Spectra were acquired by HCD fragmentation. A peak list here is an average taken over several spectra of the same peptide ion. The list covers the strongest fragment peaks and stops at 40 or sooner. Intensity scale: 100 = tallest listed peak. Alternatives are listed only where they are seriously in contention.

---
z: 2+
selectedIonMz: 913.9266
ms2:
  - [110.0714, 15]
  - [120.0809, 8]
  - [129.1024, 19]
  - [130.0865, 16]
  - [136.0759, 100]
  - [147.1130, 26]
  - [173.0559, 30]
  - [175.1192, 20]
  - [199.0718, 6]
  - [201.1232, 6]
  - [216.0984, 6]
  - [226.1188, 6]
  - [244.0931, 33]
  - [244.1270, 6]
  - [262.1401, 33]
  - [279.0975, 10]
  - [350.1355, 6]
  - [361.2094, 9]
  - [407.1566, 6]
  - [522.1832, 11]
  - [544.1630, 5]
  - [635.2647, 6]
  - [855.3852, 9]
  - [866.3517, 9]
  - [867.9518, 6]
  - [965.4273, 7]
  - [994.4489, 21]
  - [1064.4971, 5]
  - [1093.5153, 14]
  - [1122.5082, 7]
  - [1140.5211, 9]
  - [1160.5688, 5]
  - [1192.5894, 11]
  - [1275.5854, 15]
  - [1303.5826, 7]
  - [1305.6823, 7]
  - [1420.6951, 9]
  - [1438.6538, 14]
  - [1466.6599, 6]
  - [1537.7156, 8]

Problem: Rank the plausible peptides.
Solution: {"DGAYDLVVPSTYYVDK, carrying a sodium ion in place of a proton (+21.982 Da) at an undetermined site": "firm, 99%"}

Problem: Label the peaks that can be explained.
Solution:
- 129.1024: y1-H2O
- 130.0865: y1-NH3
- 136.0759: imm(Y)
- 147.1130: y1
- 173.0559: b2
- 216.0984: a3
- 244.0931: b3
- 244.1270: y2-H2O
- 262.1401: y2
- 361.2094: y3
- 407.1566: b4
- 544.1630: b5
- 855.3852: b8
- 1122.5082: b11-H2O
- 1140.5211: b11
- 1275.5854: a12
- 1303.5826: b12
- 1420.6951: y12
- 1438.6538: a13
- 1466.6599: b13

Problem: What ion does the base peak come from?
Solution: The m/z 136.0759 peak is imm(Y), meaning the immonium ion of tyrosine.

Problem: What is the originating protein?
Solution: Spermidine/putrescine-binding periplasmic protein (potD, P0AFK9), residues 74 to 89.

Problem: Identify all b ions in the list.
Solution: b2, b3, b4, b5, b8, b11, b12 and b13.

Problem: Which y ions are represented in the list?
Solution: y1, y2, y3 and y12.